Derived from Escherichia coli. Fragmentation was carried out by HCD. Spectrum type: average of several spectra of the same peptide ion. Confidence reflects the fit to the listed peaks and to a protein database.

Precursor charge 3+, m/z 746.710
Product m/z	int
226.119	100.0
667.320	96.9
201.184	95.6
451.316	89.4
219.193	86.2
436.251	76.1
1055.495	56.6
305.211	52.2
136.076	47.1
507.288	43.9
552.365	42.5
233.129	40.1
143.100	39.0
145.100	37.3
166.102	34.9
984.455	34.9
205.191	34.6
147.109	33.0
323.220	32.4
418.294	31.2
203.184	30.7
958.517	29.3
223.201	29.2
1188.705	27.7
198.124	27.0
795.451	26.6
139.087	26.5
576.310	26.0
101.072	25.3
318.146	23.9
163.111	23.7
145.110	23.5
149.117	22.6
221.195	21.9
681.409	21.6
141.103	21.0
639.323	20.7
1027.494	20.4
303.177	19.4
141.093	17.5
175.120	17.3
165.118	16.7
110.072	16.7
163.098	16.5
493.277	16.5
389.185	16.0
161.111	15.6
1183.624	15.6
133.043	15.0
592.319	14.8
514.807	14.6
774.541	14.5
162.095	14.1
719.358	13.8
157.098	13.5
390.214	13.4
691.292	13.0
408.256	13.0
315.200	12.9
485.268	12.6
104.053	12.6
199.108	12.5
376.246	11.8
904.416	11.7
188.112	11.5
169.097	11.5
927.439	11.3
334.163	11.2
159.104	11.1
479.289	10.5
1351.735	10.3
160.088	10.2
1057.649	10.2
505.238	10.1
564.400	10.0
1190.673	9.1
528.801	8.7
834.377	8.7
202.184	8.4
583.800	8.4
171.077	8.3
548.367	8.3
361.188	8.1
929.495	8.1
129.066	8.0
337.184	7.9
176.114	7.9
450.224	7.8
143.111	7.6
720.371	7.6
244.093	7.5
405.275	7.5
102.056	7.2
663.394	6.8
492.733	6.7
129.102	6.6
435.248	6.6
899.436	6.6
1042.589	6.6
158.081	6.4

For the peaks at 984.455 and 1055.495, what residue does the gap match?
The interval measures 71.040 and matches alanine (A), residue mass 71.037.

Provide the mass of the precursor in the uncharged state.
2237.108 Da, calculated as (m/z − 1.00728) × 3.

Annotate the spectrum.
451.316 [y1 +K[iTRAQ8plex]] | 552.365 [y2 +T] | 681.409 [y3 +E] | 795.451 [y4 +N] | 958.517 [y5 +Y] | 1183.624 [y7 +PQ] | 592.319 [y7^2+] | 436.251 [b1 +[iTRAQ8plex]-M] | 507.288 [b2 +A] | 667.320 [b3 +C[Carbamidomethyl]] | 927.439 [b5 +PY] | 984.455 [b6 +G] | 1055.495 [b7 +A] | 663.394 [y3-H2O] | 583.800 [y7-NH3^2+] | 408.256 [a1] | 479.289 [a2] | 639.323 [a3] | 899.436 [a5] | 1027.494 [a7] | 226.119 [int GAP] | 318.146 [int PYG] | 389.185 [int PQY] | 101.072 [immonium Q] | 102.056 [immonium E] | 104.053 [immonium M] | 133.043 [immonium C(cam)] | 136.076 [immonium Y] | 305.211 [intact tag]

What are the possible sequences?
  [iTRAQ8plex]-MAC[Carbamidomethyl]PYGAPQYNETK[iTRAQ8plex], probability 0.99

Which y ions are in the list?
y1, y2, y3, y4, y5 and y7.